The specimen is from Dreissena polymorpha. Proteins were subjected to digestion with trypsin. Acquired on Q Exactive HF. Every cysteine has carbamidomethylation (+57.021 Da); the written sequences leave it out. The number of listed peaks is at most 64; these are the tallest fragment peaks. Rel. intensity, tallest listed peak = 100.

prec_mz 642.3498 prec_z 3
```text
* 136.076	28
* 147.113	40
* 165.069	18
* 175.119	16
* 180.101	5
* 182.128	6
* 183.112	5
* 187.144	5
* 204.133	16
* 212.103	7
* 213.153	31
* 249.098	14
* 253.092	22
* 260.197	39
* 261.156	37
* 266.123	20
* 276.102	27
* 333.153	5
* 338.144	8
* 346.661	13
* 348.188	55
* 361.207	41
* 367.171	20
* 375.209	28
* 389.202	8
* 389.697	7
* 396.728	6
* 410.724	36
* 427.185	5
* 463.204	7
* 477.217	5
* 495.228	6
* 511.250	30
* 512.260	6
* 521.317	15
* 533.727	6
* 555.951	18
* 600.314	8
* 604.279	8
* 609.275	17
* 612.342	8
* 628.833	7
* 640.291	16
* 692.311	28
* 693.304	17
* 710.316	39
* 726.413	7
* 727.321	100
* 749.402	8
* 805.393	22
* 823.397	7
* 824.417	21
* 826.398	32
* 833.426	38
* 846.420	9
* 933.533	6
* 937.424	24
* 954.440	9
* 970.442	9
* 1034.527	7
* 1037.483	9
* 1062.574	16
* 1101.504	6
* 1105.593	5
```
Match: VLRNEHALEHTLHDIK
Probability correct: 0.99
Modifications: none | Calculated mass: 1924.0279 Da | Intensity explained: 23% | Bonds covered: 8 of 15 | Stretches of unproven order: V1-E5, T11-D14
Fragment matches: y1+ = 147.113, y2+ = 260.197, y6+ = 726.413, y9+ = 1105.593, b5+ = 612.342, b6+ = 749.402, b6++ = 375.209, b7++ = 410.724, b8+ = 933.533, b9+ = 1062.574, b10++ = 600.314, b14++ = 833.426, b14-H2O++ = 824.417, int(EHA) = 338.144